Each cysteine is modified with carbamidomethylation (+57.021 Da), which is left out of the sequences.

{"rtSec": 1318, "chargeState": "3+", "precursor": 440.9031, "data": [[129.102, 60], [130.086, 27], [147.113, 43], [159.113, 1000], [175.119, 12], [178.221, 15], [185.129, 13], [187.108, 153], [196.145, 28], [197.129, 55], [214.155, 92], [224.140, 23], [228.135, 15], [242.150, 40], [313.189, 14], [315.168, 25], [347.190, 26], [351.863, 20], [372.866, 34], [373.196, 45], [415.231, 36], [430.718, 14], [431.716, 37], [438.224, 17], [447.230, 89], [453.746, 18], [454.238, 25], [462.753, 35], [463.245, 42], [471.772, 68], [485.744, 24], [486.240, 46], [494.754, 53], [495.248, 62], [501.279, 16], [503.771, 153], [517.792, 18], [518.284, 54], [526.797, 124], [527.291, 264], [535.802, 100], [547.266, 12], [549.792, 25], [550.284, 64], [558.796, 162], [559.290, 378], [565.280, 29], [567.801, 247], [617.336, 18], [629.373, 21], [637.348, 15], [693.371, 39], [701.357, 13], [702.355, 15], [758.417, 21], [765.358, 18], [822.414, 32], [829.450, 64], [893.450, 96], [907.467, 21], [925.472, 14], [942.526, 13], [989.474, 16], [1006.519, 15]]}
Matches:
  SVQLAEKRM[+15.9949]DK | near certain
Mods: oxidation on M9; Theoretical neutral mass: 1319.6867 Da; Precursor error: +0.6 ppm; Share of listed intensity explained: 71%; Stretches of unproven order: R8-D10
Marked peaks:
* 129.102 = y1-H2O
* 130.086 = y1-NH3
* 147.113 = y1
* 159.113 = a2
* 185.129 = LA internal
* 187.108 = b2
* 214.155 = QL-CO internal
* 228.135 = VQ internal
* 242.150 = QL internal
* 313.189 = QLA internal
* 315.168 = b3
* 347.190 = y5^2
* 415.231 = y7-CH4SO^2
* 438.224 = y7-H2O^2
* 447.230 = y7^2
* 471.772 = y8-CH4SO^2
* 501.279 = y4-CH4SO
* 503.771 = y8^2
* 535.802 = y9-CH4SO^2
* 547.266 = y4-H2O
* 558.796 = y9-H2O^2
* 559.290 = y9-NH3^2
* 565.280 = y4
* 567.801 = y9^2
* 617.336 = y10^2
* 629.373 = y5-CH4SO
* 693.371 = y5
* 758.417 = y6-CH4SO
* 822.414 = y6
* 829.450 = y7-CH4SO
* 893.450 = y7

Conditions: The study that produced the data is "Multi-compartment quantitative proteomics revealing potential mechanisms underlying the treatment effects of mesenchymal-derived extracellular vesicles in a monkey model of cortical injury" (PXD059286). Taxonomy: Macaca mulatta. Aged female rhesus monkeys received a cortical injury to the hand area of primary motor cortex and were given intravenous vehicle (PBS) or mesenchymal stromal cell-derived extracellular vesicles; brain tissue, CSF and plasma proteomes were profiled over time. These runs are depleted plasma collected 14 days after injury, before the second infusion, from six monkeys. Enzymatic digestion was performed using trypsin. Tandem mass spectra were obtained on Orbitrap Fusion Lumos by means of HCD fragmentation.